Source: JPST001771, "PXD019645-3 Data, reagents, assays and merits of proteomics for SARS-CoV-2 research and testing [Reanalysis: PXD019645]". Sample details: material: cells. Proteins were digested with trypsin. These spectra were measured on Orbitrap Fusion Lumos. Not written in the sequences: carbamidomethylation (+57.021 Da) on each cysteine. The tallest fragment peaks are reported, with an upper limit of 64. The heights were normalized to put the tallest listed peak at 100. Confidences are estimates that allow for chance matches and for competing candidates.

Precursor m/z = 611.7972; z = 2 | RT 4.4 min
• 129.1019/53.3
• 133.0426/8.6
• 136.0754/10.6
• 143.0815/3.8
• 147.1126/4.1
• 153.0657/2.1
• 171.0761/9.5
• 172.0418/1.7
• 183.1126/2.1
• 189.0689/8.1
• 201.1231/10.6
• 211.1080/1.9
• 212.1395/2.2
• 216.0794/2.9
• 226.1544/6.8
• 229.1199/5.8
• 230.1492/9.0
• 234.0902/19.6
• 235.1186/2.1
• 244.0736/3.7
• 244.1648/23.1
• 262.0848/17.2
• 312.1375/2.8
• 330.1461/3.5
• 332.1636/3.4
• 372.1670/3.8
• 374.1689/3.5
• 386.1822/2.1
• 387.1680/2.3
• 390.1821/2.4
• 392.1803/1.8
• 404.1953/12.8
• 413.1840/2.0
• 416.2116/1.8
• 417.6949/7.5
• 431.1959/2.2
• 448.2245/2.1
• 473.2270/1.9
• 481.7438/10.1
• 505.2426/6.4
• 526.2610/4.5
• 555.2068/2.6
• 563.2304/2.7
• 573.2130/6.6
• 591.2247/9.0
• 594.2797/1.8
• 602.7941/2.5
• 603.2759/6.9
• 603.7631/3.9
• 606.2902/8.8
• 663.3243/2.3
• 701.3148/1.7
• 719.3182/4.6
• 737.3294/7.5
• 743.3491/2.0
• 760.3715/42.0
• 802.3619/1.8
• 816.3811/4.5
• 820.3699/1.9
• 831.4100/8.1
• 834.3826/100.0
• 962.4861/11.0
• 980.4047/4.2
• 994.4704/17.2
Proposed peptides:
  EVYAPHTSYR | 0.99
Calculated mass: 1221.5778 Da
Precursor mass error: +1.6 ppm
Explained intensity: 23%
Cleavages seen: 5 of 9
Observed mass: 1221.580 Da
Ion assignments: immonium Y = 136.08, a2 = 201.12, b2-H2O = 211.11, b2 = 229.12, y5^2 = 332.16, b3-H2O = 374.17, b3 = 392.18, y7^2 = 416.21, y4 = 526.26, precursor-H2O^2 = 602.79, precursor-NH3^2 = 603.28, y5 = 663.32, y6-NH3 = 743.35, y6 = 760.37, y7 = 831.41, y8 = 994.47